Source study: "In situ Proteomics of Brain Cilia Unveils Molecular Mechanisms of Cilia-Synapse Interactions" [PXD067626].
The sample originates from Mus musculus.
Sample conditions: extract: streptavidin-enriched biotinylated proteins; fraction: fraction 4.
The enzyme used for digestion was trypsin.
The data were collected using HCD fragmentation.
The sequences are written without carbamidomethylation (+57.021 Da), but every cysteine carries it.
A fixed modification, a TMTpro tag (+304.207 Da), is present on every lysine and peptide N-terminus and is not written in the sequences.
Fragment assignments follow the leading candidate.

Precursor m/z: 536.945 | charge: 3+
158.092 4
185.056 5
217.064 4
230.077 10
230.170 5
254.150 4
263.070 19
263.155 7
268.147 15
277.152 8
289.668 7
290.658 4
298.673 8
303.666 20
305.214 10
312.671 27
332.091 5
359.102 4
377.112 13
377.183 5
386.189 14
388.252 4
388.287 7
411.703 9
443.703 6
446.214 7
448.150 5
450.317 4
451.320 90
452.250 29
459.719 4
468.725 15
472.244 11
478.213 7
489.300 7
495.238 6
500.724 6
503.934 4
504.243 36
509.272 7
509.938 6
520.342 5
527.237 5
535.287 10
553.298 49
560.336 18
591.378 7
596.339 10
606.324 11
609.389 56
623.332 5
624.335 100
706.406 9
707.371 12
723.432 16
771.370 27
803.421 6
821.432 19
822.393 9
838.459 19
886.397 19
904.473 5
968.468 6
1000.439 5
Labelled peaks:
- 451.320: y1
- 609.389: y3
- 723.432: y4
- 838.459: y5
- 452.250: b1
- 553.298: b2
- 624.335: b3
- 771.370: b4
- 886.397: b5
- 1000.439: b6
- 520.342: y2-H2O
- 591.378: y3-H2O
- 706.406: y4-NH3
- 821.432: y5-NH3
- 968.468: y6-NH3
- 489.300: b2-CH4SO
- 535.287: b2-H2O
- 560.336: b3-CH4SO
- 606.324: b3-H2O
- 707.371: b4-CH4SO
- 822.393: b5-CH4SO
- 596.339: a3
- 230.077: DN internal
- 263.070: M[+15.9949]D internal
- 377.112: M[+15.9949]DN internal
- 448.150: AM[+15.9949]DN internal
- 305.214: tag ion
Candidate peptides: {"M[+15.9949]TAM[+15.9949]DNASK": 0.99}
Modified residues: oxidation on M1 and oxidation on M4; Formula: C53[13C]14H115N13[15N]4O23S2; Calculated mass: 1607.8144 Da; Matched intensity: 66%; Bond coverage: 7 of 8; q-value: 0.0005; Organism: Mus musculus; Residues whose order the peaks leave open: A7-S8